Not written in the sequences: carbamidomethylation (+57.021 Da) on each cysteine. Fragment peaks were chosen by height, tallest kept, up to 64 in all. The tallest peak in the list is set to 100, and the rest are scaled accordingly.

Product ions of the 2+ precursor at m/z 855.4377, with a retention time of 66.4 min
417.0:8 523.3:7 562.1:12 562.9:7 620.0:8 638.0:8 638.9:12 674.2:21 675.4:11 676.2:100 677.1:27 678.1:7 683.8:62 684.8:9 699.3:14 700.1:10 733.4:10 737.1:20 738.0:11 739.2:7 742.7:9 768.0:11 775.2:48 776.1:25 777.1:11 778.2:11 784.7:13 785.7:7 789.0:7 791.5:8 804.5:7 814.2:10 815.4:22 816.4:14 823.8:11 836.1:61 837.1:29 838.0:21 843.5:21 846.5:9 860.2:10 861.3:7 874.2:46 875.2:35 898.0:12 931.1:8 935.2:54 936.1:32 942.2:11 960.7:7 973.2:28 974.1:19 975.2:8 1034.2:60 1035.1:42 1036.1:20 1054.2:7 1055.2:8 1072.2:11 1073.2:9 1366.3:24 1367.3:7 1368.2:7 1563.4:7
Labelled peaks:
| m/z | ion |
|---|---|
| 562.1 | y6 |
| 620.0 | b6-H2O |
| 638.0 | b6 |
| 676.2 | y7 |
| 677.1 | y7 isotope |
| 699.3 | y14++ |
| 737.1 | b7 |
| 738.0 | b7 isotope |
| 742.7 | y15++ |
| 775.2 | y8 |
| 776.1 | y8 isotope |
| 836.1 | b8 |
| 837.1 | b8 isotope |
| 846.5 | precursor-H2O++ |
| 874.2 | y9 |
| 935.2 | b9 |
| 936.1 | b9 isotope |
| 973.2 | y10 |
| 974.1 | y10 isotope |
| 1034.2 | b10 |
| 1035.1 | b10 isotope |
| 1054.2 | y11-H2O |
| 1072.2 | y11 |
| 1073.2 | y11 isotope |
| 1563.4 | b16 |
First choice: (pyro)-QNSPLDVVVVNDSGGVK
Estimated confidence: 99%
Other candidates: n/a
PTMs: cyclisation to pyroglutamate on the N-terminus | Theoretical neutral mass: 1708.8632 Da | Explained intensity: 58% | Bond coverage: 9 of 16 | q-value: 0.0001 | Observed mass: 1708.861 Da | Residues whose order the peaks leave open: Q1-N2, P4-D6, D12-V16

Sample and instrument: Proteins were digested with trypsin. Fragmentation: CID. MS2 resolution: low (0.5 m/z tolerance).